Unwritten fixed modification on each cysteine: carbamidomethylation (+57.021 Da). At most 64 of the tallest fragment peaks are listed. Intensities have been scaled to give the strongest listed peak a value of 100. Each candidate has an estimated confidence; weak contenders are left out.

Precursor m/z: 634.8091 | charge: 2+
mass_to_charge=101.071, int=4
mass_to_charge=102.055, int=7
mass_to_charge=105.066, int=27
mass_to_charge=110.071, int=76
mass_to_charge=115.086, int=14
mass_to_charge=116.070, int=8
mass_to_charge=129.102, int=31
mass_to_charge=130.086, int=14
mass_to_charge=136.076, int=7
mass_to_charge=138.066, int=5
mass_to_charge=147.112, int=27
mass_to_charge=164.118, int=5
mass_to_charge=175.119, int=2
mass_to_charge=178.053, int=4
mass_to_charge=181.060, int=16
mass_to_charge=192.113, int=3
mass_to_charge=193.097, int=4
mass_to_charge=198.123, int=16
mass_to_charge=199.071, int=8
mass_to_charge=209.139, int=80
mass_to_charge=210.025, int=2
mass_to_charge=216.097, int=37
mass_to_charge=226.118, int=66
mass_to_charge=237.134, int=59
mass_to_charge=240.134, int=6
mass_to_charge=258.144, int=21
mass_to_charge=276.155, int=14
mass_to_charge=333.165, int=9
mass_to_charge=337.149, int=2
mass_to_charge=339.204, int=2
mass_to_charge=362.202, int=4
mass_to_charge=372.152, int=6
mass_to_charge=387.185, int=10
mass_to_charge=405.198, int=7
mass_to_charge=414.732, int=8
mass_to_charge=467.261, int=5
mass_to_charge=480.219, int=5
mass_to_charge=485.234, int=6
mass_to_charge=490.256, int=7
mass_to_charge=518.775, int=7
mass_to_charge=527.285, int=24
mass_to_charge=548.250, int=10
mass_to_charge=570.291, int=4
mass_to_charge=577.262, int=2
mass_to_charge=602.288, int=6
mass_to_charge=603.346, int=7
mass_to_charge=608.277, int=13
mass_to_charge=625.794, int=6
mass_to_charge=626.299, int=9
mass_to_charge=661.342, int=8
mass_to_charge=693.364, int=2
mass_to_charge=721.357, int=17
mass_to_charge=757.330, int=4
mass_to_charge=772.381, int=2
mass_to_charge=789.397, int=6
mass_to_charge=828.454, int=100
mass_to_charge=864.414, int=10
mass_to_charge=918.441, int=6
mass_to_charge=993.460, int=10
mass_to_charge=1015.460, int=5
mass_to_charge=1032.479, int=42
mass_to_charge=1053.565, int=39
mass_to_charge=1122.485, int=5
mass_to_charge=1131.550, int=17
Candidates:
  HVNEQLE(me)EEK 90%
Calculated mass: 1267.6044 Da
Precursor mass error: -0.6 ppm
Share of listed intensity explained: 54%
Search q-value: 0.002
Protein match: Myosin-2 heavy chain (mhcA, P08799)
Species: Dictyostelium discoideum
Assignments: 101.071 is immonium Q | 102.055 is immonium E | 110.071 is immonium H | 129.102 is y1-H2O | 130.086 is y1-NH3 | 147.112 is y1 | 209.139 is a2 | 237.134 is b2 | 258.144 is y2-H2O | 276.155 is y2 | 333.165 is b3-H2O | 372.152 is int(NEQ) | 387.185 is y3-H2O | 405.198 is y3 | 480.219 is b4 | 485.234 is int(NEQL) | 548.250 is y4 | 608.277 is b5 | 625.794 is p-H2O^2 | 626.299 is p-NH3^2 | 661.342 is y5 | 693.364 is a6 | 721.357 is b6 | 789.397 is y6 | 864.414 is b7 | 918.441 is y7 | 993.460 is b8 | 1015.460 is y8-NH3 | 1032.479 is y8 | 1131.550 is y9

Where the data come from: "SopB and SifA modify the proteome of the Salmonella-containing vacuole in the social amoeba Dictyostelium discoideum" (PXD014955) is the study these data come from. The study's record names Dictyostelium discoideum and Salmonella enterica subsp. enterica serovar Typhimurium str. 14028S. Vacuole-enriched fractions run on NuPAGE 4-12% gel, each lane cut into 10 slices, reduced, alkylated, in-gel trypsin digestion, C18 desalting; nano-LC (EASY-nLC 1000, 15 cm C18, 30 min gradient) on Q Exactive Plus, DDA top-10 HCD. Recorded for this sample: fraction: gel slice 2. The digesting enzyme was trypsin. Fragmentation was carried out by HCD.